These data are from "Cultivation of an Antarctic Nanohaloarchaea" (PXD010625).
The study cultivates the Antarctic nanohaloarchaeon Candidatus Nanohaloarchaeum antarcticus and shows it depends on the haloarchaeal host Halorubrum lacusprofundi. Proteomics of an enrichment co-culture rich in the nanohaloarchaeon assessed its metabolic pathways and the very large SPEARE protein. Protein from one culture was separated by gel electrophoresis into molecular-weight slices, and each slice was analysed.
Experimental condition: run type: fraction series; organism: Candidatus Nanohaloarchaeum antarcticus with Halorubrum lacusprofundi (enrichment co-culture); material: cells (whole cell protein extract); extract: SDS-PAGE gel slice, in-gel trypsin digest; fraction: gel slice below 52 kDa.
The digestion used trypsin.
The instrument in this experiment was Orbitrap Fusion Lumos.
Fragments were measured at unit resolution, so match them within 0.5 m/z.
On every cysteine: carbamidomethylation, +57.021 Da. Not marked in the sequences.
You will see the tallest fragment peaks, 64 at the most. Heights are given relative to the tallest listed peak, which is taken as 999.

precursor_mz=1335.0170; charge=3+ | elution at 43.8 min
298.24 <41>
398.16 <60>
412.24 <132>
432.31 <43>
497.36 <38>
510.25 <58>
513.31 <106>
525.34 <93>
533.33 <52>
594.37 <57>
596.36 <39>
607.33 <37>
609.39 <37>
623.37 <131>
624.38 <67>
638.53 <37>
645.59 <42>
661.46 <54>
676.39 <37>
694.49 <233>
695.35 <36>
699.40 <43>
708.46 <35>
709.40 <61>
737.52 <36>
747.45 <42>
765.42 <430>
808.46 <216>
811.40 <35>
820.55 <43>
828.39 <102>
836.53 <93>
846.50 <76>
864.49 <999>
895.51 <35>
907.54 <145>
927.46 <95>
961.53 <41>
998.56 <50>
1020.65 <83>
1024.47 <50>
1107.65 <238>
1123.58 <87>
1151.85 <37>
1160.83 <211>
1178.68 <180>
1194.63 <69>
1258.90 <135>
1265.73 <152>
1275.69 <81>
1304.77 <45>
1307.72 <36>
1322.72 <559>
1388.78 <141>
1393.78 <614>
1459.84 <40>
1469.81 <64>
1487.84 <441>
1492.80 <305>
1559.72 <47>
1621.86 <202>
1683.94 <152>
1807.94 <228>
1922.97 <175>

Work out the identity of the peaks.
  432.31 y(3) +AWR
  533.33 y(4) +T
  661.46 y(5) +Q
  808.46 y(6) +F
  907.54 y(7) +V
  1020.65 y(8) +L
  1107.65 y(9) +S
  1178.68 y(10) +A
  1265.73 y(11) +S
  1322.72 y(12) +G
  1393.78 y(13) +A
  1492.80 y(14) +V
  1621.86 y(15) +E
  811.40 y(15)^2+
  1807.94 y(16) +W
  1922.97 y(17) +D
  1160.83 y(21)^2+
  1258.90 y(23)^2+ +PV
  510.25 b(5)
  623.37 b(6) +L
  694.49 b(7) +A
  765.42 b(8) +A
  864.49 b(9) +V
  961.53 b(10) +P
  1275.69 b(13) +AEN
  638.53 b(13)^2+
  1388.78 b(14) +L
  1487.84 b(15) +V
  1683.94 b(17) +PV
  1304.77 y(12)-18
  676.39 b(7)-18
  747.45 b(8)-18
  846.50 b(9)-18
  1469.81 b(15)-18
  737.52 a(8)
  836.53 a(9)
  1459.84 a(15)
  624.38 b(6) isotope
  695.35 b(7) isotope

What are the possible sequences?
GVHSELAAVPAENLVPVPSNVDWEVAGSASLVFQTAWR
Conf.: secure
Runners-up: none close